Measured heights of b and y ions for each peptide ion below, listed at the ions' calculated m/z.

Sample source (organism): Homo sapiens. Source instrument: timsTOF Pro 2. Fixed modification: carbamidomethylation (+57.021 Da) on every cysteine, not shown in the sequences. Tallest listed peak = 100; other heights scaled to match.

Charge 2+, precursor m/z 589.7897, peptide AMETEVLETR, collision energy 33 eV
276.167 44 y2
405.209 52 y3
433.175 69 b4
518.293 80 y4
617.362 63 y5
746.404 100 y6
774.370 37 b7
847.452 85 y7
976.495 55 y8

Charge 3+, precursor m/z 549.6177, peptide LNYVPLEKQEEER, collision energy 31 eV
228.134 18 b2
304.162 17 y2
391.198 16 b3
409.704 26 y6++
433.204 40 y3
490.266 9 b4
530.767 28 y8++
562.247 11 y4
579.293 100 y9++
628.828 21 y10++
690.305 14 y5
710.359 11 y11++
767.381 30 y12++
818.400 26 y6
947.443 18 y7
1060.527 11 y8
1157.580 19 y9

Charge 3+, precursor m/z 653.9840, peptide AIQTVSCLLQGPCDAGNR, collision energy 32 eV
346.183 51 y3
395.169 32 y7++
417.220 100 y4
423.680 71 y8++
513.303 63 b5
532.247 26 y5
760.366 20 b7
789.331 54 y7
846.352 40 y8
974.411 48 y9

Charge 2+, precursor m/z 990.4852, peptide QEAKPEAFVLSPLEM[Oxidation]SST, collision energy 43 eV
329.146 75 b3
441.165 79 y4
457.241 55 b4
570.208 40 y5
754.373 66 b7
780.344 100 y7
867.376 81 y8
901.441 42 b8
980.461 57 y9
1000.510 41 b9
1079.529 90 y10
1113.594 46 b10
1200.626 65 b11
1297.634 62 y12
1410.763 98 b13
1523.730 90 y14

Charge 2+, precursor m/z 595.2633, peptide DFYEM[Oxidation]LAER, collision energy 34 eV
263.103 52 b2
375.199 57 y3
426.166 21 b3
488.283 100 y4
555.209 34 b4
635.318 22 y5
764.361 36 y6
886.365 32 b7
927.424 39 y7

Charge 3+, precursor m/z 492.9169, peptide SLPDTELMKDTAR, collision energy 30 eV
347.204 59 y3
462.231 89 y4
532.774 56 y9++
590.287 69 y10++
590.326 100 y5
638.814 100 y11++
721.366 82 y6
756.377 19 b7
834.450 27 y7
963.493 32 y8
1064.541 5 y9
1179.567 14 y10

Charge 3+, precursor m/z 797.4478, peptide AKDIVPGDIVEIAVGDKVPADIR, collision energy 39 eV
288.203 41 y2
315.166 100 b3
428.250 42 b4
474.267 33 y4
527.319 49 b5
569.311 45 b11++
571.320 39 y5
627.364 23 y12++
661.372 38 b13++
670.388 13 y6
691.886 56 y13++
741.420 35 y14++
796.930 40 b16++
797.962 53 y15++
798.483 10 y7
910.512 43 b18++
932.512 55 y18++
970.532 35 y9
982.047 38 y19++
1008.572 49 b10
1052.070 60 b21++
1096.102 54 y21++
1108.612 62 b22++
1137.615 44 b11

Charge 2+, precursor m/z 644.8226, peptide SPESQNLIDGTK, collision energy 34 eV
248.160 95 y2
314.135 100 b3
401.167 87 b4
529.225 95 b5
646.377 72 y6
760.420 94 y7
888.479 54 y8
975.511 85 y9
1104.553 65 y10

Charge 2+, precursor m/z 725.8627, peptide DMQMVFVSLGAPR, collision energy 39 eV
247.075 77 b2
272.172 41 y2
375.133 63 b3
400.230 78 y4
506.174 100 b4
513.314 94 y5
600.346 44 y6
605.242 35 b5
699.415 64 y7
752.311 37 b6
846.483 42 y8
851.379 44 b7
945.552 47 y9
1076.592 14 y10
1204.651 34 y11